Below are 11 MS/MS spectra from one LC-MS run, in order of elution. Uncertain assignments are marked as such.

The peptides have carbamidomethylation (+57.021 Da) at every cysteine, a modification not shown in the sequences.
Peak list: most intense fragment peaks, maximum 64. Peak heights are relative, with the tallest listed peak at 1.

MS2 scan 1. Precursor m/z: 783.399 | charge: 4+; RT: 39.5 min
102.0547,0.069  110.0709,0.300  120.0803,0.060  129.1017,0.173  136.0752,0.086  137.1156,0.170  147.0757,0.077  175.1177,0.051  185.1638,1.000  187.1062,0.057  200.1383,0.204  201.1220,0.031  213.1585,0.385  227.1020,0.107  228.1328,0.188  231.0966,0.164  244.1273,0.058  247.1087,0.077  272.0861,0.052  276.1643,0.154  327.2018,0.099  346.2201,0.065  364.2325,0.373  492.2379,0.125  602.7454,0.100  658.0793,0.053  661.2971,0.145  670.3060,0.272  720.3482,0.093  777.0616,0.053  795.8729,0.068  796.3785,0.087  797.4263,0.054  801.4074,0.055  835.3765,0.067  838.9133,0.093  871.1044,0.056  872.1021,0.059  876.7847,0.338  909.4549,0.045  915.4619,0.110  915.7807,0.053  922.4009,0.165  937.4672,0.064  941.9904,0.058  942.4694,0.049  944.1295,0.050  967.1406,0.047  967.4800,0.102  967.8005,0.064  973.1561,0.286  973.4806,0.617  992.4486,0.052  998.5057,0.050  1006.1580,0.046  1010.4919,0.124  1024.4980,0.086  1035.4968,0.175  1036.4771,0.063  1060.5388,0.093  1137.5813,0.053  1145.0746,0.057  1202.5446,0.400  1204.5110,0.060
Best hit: LVSSDPEINTKKINPENSKLSDLDSETR via the M+1 peak, moderate; LVSSDPEIN(+0.98)TKKINPENSKLSDLDSETR, very low
Fragment matches (first sequence): 175.1177: y1; 276.1643: y2; 492.2379: y4; 720.3482: y6; 835.3765: y7; 922.4009: y8; 1035.4968: y9; 795.8729: y14 2+; 909.4549: y16 2+; 973.4806: y17 2+; 1145.0746: y20 2+; 801.4074: y21 3+; 876.7847: y23 3+; 944.1295: y25 3+; 973.1561: y26 3+; 1006.1580: y27 3+; 213.1585: b2; 937.4672: b9-H2O; 185.1638: a2; 187.1062: int VS; 200.1383: int IN-CO; 201.1220: int LS; 227.1020: int PE; 228.1328: int IN; 231.0966: int ET; 102.0547: immonium E; 796.3785: y14 2+ M+1

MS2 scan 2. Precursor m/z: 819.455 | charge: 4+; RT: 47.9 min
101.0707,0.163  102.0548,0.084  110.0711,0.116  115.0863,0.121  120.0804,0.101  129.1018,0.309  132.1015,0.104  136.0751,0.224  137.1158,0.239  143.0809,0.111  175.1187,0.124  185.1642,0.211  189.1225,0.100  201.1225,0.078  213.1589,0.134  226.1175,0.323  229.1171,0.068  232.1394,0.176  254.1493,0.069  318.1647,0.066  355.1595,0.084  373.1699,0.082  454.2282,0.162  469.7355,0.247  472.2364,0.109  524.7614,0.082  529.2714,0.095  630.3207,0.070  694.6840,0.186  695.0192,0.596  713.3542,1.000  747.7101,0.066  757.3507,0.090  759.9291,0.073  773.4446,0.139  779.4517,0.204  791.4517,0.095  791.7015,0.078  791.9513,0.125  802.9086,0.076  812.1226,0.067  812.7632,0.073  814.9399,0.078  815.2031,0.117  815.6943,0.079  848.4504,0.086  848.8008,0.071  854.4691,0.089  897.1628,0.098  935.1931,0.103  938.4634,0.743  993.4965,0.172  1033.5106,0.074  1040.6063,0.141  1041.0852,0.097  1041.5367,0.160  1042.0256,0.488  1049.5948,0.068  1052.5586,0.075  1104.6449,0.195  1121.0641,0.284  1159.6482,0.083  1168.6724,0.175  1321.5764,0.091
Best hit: AAETVLKQQGVLALRPYLQKQPQPSPAEGR via the M+1 peak, high
Fragment matches: 175.1187: y1; 232.1394: y2; 529.2714: y5; 713.3542: y7; 938.4634: y9; 469.7355: y9 2+; 848.4504: y15 2+; 854.4691: y23 3+; 897.1628: y24 3+; 143.0809: b2; 373.1699: b4; 472.2364: b5; 1040.6063: b19 2+; 1104.6449: b20 2+; 1168.6724: b21 2+; 779.4517: b21 3+; 524.7614: y10-H2O 2+; 355.1595: b4-H2O; 454.2282: b5-H2O; 115.0863: a2; 814.9399: parent-NH3 4+; 185.1642: int VL-CO; 201.1225: int TV; 213.1589: int VL; 226.1175: int QP; 101.0707: immonium Q; 102.0548: immonium E; 136.0751: immonium Y

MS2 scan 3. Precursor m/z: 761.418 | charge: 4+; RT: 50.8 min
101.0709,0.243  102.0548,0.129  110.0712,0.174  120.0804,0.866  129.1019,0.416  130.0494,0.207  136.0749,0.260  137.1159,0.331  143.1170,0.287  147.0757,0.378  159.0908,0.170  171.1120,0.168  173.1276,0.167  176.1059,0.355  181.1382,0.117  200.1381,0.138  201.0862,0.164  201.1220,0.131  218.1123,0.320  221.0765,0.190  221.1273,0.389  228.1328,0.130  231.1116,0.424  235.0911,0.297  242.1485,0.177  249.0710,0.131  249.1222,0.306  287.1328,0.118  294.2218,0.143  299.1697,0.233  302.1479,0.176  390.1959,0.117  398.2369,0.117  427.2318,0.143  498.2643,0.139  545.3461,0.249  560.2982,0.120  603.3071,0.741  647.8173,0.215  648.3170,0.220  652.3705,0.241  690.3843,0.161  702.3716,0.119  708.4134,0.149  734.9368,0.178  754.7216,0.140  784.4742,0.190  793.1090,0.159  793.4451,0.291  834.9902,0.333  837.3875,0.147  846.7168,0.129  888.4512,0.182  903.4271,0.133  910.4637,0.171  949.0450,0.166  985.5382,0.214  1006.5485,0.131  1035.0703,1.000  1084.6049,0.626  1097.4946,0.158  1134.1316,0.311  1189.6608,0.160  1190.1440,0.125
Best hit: FTASAGIQVVGDDLTVTNPKRIAKAVNEK, high
Fragment matches: 390.1959: y3; 560.2982: y5; 734.9368: y13 2+; 784.4742: y14 2+; 834.9902: y15 2+; 949.0450: y17 2+; 1006.5485: y18 2+; 1035.0703: y19 2+; 690.3843: y19 3+; 1084.6049: y20 2+; 1134.1316: y21 2+; 249.1222: b2; 129.1019: y1-H2O; 1189.6608: y22-NH3 2+; 231.1116: b2-H2O; 302.1479: b3-H2O; 221.1273: a2; 242.1485: int AGI; 287.1328: int ASAG; 299.1697: int GIQ; 398.2369: int GIQV; 101.0709: immonium Q; 102.0548: immonium E; 120.0804: immonium F

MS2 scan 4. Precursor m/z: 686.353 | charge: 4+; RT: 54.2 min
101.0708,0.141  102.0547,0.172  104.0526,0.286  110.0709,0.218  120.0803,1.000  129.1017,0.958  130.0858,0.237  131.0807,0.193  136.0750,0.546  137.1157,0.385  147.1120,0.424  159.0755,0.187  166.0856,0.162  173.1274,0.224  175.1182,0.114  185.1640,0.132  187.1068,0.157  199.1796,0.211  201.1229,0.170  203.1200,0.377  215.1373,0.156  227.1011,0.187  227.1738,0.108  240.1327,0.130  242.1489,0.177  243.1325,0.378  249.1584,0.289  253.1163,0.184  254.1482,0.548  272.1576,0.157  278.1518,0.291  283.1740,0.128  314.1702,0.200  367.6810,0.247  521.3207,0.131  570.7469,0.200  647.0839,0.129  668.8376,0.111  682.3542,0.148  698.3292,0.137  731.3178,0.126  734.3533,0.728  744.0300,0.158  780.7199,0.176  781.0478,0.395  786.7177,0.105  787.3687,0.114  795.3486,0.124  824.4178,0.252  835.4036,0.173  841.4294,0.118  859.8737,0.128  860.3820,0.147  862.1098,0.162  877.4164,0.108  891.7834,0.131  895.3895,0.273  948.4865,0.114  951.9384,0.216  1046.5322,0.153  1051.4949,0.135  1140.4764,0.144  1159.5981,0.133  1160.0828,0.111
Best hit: ASLIQKAKLAEQAERYEDMAAFMK, very high
Fragment matches: 147.1120: y1; 278.1518: y2; 698.3292: y6; 731.3178: y12 2+; 795.3486: y13 2+; 859.8737: y14 2+; 895.3895: y15 2+; 951.9384: y16 2+; 1051.4949: y18 2+; 744.0300: y19 3+; 786.7177: y20 3+; 824.4178: y21 3+; 862.1098: y22 3+; 159.0755: b2; 272.1576: b3; 682.3542: b18 3+; 1159.5981: b21 2+; 129.1017: y1-H2O; 130.0858: y1-NH3; 254.1482: b3-H2O; 131.0807: a2; 173.1274: int SL-CO; 199.1796: int LI-CO; 201.1229: int SL; 227.1738: int LI; 242.1489: int IQ; 314.1702: int LAE; 101.0708: immonium Q; 102.0547: immonium E; 104.0526: immonium M; 120.0803: immonium F; 136.0750: immonium Y; 860.3820: y14 2+ M+1

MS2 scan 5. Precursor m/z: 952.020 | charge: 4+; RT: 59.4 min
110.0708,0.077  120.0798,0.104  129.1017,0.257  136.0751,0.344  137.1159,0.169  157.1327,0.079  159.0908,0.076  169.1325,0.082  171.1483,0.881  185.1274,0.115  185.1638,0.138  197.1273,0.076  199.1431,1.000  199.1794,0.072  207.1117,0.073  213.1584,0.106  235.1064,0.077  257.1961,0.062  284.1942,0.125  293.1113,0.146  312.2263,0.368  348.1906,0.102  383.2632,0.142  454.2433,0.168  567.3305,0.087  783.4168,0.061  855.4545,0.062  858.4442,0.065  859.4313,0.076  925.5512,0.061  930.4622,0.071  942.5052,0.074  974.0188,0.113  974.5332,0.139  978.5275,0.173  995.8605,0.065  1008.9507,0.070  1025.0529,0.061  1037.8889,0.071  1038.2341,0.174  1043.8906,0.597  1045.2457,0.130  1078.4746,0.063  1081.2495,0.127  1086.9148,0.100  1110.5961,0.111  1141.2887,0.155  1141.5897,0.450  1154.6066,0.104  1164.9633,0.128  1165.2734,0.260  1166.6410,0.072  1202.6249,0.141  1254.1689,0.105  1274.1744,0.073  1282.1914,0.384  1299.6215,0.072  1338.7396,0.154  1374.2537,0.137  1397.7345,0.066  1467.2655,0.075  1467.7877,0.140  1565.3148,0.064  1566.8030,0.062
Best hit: VVLAYEPVWAIGTGKTATPQQAQEVHEKLRGWLK via the M+1 peak, high
Fragment matches: 974.0188: y16 2+; 1110.5961: y19 2+; 1282.1914: y23 2+; 1338.7396: y24 2+; 1374.2537: y25 2+; 1467.2655: y26 2+; 978.5275: y26 3+; 1043.8906: y28 3+; 1086.9148: y29 3+; 1141.2887: y30 3+; 1164.9633: y31 3+; 1202.6249: y32 3+; 199.1431: b2; 312.2263: b3; 383.2632: b4; 129.1017: y1-H2O; 171.1483: a2; 157.1327: int LA-CO; 169.1325: int PV-CO; 185.1274: int LA; 185.1638: int VL-CO; 197.1273: int PV; 207.1117: int AY-CO; 213.1584: int VL; 235.1064: int AY; 284.1942: int VLA; 293.1113: int YE; 348.1906: int LAY; 454.2433: int PVWA; 567.3305: int PVWAI; 110.0708: immonium H; 136.0751: immonium Y; 159.0908: immonium W

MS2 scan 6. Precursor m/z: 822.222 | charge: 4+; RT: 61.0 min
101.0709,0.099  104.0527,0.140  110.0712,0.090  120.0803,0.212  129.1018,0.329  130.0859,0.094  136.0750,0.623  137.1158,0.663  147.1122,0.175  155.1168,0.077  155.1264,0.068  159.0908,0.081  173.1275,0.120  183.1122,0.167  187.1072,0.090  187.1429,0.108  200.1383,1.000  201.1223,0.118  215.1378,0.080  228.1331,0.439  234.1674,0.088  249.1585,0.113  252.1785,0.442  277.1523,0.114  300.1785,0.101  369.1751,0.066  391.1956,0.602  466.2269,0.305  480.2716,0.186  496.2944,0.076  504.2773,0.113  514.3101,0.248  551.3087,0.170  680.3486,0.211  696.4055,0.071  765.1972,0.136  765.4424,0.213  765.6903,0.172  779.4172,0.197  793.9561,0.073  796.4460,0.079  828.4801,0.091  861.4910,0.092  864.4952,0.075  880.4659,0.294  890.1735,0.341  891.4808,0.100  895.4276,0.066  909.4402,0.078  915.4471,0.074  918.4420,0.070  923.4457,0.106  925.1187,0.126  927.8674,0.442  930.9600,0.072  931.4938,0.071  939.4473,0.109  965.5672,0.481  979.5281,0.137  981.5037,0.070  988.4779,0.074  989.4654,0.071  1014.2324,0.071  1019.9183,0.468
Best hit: NLYIISVKGIKGRLNRLPAAGVGDMVMATVK via the M+1 peak, low
Fragment matches: 147.1122: y1; 779.4172: y7; 890.1735: y26 3+; 927.8674: y27 3+; 965.5672: y28 3+; 1019.9183: y29 3+; 228.1331: b2; 391.1956: b3; 504.2773: b4; 129.1018: y1-H2O; 130.0859: y1-NH3; 201.1223: y4-NH3 2+; 200.1383: a2; 187.1072: int SV; 249.1585: int LY-CO; 277.1523: int LY; 104.0527: immonium M; 136.0750: immonium Y

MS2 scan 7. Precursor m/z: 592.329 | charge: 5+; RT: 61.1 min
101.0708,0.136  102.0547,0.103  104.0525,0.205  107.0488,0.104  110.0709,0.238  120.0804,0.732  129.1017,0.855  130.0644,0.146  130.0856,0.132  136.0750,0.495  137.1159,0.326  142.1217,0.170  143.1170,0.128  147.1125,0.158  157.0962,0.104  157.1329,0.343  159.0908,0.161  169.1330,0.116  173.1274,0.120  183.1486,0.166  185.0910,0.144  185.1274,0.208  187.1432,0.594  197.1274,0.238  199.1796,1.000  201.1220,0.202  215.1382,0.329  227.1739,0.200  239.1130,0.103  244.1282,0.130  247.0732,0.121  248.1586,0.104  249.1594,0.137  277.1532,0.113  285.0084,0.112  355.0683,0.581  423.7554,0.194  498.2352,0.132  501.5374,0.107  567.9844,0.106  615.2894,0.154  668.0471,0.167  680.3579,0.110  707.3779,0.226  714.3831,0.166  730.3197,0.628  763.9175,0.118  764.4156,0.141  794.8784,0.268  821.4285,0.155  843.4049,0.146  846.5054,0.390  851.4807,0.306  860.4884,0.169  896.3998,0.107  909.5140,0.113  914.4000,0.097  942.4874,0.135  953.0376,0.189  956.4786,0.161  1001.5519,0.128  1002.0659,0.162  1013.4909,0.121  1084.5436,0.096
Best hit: LIGRTWNDPSVQQDIKFLPFKVVEK, high
Fragment matches: 147.1125: y1; 846.5054: y7; 423.7554: y7 2+; 909.5140: y15 2+; 953.0376: y16 2+; 1001.5519: y17 2+; 668.0471: y17 3+; 227.1739: b2; 956.4786: b8; 129.1017: y1-H2O; 130.0856: y1-NH3; 851.4807: y14-NH3 2+; 199.1796: a2; 101.0708: immonium Q; 102.0547: immonium E; 120.0804: immonium F; 159.0908: immonium W

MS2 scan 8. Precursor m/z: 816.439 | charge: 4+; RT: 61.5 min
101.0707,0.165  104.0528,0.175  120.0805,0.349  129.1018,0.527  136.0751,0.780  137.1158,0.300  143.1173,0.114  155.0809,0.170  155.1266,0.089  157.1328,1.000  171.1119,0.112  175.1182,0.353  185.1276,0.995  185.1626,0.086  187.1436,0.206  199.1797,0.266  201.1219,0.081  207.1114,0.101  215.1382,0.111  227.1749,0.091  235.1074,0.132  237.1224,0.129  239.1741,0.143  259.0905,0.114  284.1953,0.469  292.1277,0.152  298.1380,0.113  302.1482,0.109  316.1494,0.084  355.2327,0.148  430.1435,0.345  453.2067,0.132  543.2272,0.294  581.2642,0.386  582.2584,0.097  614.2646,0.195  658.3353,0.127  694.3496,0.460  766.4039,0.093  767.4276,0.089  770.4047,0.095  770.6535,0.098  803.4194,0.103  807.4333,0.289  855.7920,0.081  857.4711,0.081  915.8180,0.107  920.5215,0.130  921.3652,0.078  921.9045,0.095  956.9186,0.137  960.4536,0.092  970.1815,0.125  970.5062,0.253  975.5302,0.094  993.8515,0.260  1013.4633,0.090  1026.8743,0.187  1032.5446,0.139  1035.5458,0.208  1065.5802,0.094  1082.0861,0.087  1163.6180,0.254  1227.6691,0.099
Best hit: ALVAYYQKYVDEASKKEIKDILIQYDR, very high
Fragment matches: 175.1182: y1; 453.2067: y3; 581.2642: y4; 694.3496: y5; 807.4333: y6; 920.5215: y7; 1035.5458: y8; 767.4276: y12 2+; 1032.5446: y17 2+; 1082.0861: y18 2+; 1163.6180: y19 2+; 1227.6691: y20 2+; 915.8180: y22 3+; 970.1815: y23 3+; 993.8515: y24 3+; 1026.8743: y25 3+; 770.4047: y25 4+; 185.1276: b2; 284.1953: b3; 355.2327: b4; 157.1328: a2; 143.1173: int VA-CO; 171.1119: int VA; 199.1797: int IL-CO; 207.1114: int AY-CO; 227.1749: int IL; 235.1074: int AY; 292.1277: int YQ; 101.0707: immonium Q; 136.0751: immonium Y; 770.6535: y25 4+ M+1

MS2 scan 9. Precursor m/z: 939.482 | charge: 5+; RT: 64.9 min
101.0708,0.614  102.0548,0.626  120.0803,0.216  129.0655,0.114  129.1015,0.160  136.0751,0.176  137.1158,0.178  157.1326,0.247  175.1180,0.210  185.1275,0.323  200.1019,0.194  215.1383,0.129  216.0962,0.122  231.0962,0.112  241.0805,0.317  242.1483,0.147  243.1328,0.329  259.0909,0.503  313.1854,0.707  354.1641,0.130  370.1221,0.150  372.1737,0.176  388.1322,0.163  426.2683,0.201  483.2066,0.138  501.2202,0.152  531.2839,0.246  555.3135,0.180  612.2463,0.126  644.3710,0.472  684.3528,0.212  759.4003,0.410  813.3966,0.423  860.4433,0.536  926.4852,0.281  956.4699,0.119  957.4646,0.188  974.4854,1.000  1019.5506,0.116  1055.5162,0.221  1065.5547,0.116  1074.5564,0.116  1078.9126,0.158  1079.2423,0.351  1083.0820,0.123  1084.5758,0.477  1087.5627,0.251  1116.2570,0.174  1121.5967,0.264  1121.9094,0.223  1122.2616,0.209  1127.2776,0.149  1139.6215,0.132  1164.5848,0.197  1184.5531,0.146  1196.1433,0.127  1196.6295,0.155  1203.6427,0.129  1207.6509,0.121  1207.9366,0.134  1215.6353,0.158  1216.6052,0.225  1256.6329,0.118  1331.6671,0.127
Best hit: IAQLEEELEEEQGNTELINDRLKKANLQIDQINTDLNLER via the M+1 peak, very low; IAQLEEELEEEQGNTELINDRLKKAN(+0.98)LQIDQINTDLNLER, very low; IAQLEEELEEEQGN(+0.98)TELINDRLKKANLQIDQINTDLNLER, very low; IAQLEEELEEEQGNTELIN(+0.98)DRLKKANLQIDQINTDLNLER, very low
Fragment matches (first sequence): 175.1180: y1; 531.2839: y4; 644.3710: y5; 759.4003: y6; 860.4433: y7; 974.4854: y8; 1087.5627: y9; 1215.6353: y10; 1065.5547: y27 3+; 1084.5758: y28 3+; 1127.2776: y29 3+; 185.1275: b2; 313.1854: b3; 426.2683: b4; 555.3135: b5; 684.3528: b6; 813.3966: b7; 926.4852: b8; 1055.5162: b9; 1184.5531: b10; 1121.5967: b29 3+; 956.4699: y8-H2O; 957.4646: y8-NH3; 157.1326: a2; 200.1019: int AQ; 215.1383: int LE-CO; 216.0962: int NT; 231.0962: int TE; 241.0805: int EE-H2O; 242.1483: int QL; 243.1328: int LE; 259.0909: int EE; 354.1641: int LEE-H2O; 370.1221: int EEE-H2O; 372.1737: int LEE; 388.1322: int EEE; 501.2202: int LEEE; 101.0708: immonium Q; 102.0548: immonium E

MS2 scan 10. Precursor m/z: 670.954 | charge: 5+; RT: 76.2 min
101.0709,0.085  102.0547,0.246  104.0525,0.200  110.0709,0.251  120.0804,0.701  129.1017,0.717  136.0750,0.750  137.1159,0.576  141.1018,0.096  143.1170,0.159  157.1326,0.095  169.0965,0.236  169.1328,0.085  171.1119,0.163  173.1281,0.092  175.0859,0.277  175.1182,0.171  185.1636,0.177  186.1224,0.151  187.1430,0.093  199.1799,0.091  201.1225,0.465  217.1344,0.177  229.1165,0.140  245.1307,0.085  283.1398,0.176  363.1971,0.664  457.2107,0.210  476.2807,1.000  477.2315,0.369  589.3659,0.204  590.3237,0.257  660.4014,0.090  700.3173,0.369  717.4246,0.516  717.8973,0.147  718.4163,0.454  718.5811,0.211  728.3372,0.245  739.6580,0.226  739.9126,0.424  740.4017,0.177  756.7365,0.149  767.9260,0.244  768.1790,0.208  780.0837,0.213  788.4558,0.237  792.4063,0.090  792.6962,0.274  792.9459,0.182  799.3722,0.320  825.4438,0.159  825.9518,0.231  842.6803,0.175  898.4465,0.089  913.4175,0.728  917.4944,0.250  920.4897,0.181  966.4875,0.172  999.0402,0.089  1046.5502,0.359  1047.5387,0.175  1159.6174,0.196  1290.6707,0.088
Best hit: IMRPDDANVAGNVHGGTILKMIEEAGAIISTR via the M+1 peak, high
Fragment matches: 175.1182: y1; 363.1971: y3; 476.2807: y4; 589.3659: y5; 660.4014: y6; 717.4246: y7; 788.4558: y8; 917.4944: y9; 1046.5502: y10; 1159.6174: y11; 1290.6707: y12; 999.0402: y19 2+; 780.0837: y23 3+; 245.1307: b2; 201.1225: b3 2+; 728.3372: b6; 799.3722: b7; 913.4175: b8; 457.2107: b8 2+; 966.4875: b19 2+; 217.1344: a2; 143.1170: int VA-CO; 171.1119: int VA; 102.0547: immonium E; 104.0525: immonium M; 110.0709: immonium H

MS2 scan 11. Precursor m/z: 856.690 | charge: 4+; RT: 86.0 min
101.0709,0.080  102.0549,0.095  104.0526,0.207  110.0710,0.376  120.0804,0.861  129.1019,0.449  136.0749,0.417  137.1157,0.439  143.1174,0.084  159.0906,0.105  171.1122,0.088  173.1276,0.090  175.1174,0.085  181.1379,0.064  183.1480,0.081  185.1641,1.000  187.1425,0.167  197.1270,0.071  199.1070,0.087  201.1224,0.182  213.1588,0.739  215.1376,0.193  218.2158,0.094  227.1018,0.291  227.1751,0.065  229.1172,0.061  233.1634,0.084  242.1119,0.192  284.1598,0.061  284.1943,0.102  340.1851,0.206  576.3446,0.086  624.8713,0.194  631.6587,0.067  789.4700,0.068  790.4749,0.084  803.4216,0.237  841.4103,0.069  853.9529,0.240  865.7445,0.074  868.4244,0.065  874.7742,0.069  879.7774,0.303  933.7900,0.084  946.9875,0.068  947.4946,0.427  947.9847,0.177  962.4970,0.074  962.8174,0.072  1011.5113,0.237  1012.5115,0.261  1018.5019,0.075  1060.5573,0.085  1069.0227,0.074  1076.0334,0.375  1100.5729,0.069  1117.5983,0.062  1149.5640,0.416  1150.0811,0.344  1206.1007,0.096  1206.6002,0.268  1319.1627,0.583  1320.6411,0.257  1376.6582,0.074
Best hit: IVASTLSNPELFEEWTGNVKTMADRILTMR via the M+1 peak, high
Fragment matches: 175.1174: y1; 789.4700: y6; 803.4216: y14 2+; 853.9529: y15 2+; 946.9875: y16 2+; 631.6587: y16 3+; 1011.5113: y17 2+; 1076.0334: y18 2+; 1149.5640: y19 2+; 1206.1007: y20 2+; 1319.1627: y22 2+; 879.7774: y22 3+; 213.1588: b2; 284.1943: b3; 1012.5115: b10; 1150.0811: b21-H2O 2+; 185.1641: a2; 143.1174: int VA-CO; 171.1122: int VA; 173.1276: int LS-CO; 187.1425: int TL-CO; 197.1270: int TL-H2O; 199.1070: int PE-CO; 201.1224: int LS; 215.1376: int TL; 227.1018: int PE; 227.1751: int IL; 340.1851: int PEL; 102.0549: immonium E; 104.0526: immonium M; 120.0804: immonium F; 159.0906: immonium W; 790.4749: y6 M+1; 947.4946: y16 2+ M+1; 1206.6002: y20 2+ M+1

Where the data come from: The sample under study is from Homo sapiens. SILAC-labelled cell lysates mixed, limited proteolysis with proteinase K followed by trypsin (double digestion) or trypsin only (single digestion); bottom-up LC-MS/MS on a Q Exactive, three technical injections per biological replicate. Conditions of this sample: material: cell lysate; method: SILAC, Q Exactive; silac pair: MCF-10A vs MCF-7. The peptides result from digestion with trypsin. Fragmented using HCD.